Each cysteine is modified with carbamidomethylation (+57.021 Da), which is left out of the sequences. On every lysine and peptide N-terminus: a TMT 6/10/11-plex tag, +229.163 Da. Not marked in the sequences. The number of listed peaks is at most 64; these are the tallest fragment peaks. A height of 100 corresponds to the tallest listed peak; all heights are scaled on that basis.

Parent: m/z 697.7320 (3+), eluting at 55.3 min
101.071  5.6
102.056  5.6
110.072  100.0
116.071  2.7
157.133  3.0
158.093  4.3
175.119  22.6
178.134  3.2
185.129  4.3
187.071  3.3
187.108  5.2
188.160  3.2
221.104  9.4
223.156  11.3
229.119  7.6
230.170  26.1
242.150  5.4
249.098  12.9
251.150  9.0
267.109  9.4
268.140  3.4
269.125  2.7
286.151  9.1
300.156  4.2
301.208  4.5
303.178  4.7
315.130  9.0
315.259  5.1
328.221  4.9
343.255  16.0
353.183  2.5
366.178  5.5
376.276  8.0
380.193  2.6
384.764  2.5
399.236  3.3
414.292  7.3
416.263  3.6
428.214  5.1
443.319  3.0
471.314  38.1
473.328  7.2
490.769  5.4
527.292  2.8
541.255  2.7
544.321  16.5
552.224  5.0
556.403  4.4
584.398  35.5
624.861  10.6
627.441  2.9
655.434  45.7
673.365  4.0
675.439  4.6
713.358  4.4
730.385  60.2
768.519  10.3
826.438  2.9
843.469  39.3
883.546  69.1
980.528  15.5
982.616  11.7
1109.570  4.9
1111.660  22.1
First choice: LQLALDVEHLGEQIQR
Certainty: 99%
Modified residues: only the fixed ones | Chemical formula: C89[13C]4H156N25[15N]O28 | Explained intensity: 90% | Source protein: Conserved oligomeric Golgi complex subunit 2 (Cog2, Q921L5) | Protein's organism: Mus musculus | Residues the ladder does not order: none
Peak identities:
101.071 → imm. Q
102.056 → imm. E
110.072 → imm. H
157.133 → int LA-CO
158.093 → y1-NH3
175.119 → y1
185.129 → int LA
187.071 → int GE
223.156 → int HL-CO
229.119 → int LD
230.170 → whole tag
242.150 → int QL
249.098 → int EH-H2O
251.150 → int HL
267.109 → int EH
286.151 → y2-NH3
300.156 → int ALD
303.178 → y2
315.130 → int GEQ
315.259 → a1
343.255 → b1
366.178 → int VEH
380.193 → int EHL
399.236 → y3-NH3
416.263 → y3
428.214 → int LGEQ
443.319 → a2
471.314 → b2
490.769 → y8++
527.292 → y4-NH3
544.321 → y4
556.403 → a3
584.398 → b3
624.861 → b9++
627.441 → a4
655.434 → b4
673.365 → y5
713.358 → y6-NH3
730.385 → y6
768.519 → b5
826.438 → y7-NH3
843.469 → y7
883.546 → b6
980.528 → y8
982.616 → b7
1109.570 → y9
1111.660 → b8

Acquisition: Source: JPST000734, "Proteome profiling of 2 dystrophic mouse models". Species: Mus musculus. Digest: trypsin. The fragmentation method was HCD, and the measurements were made on Q Exactive.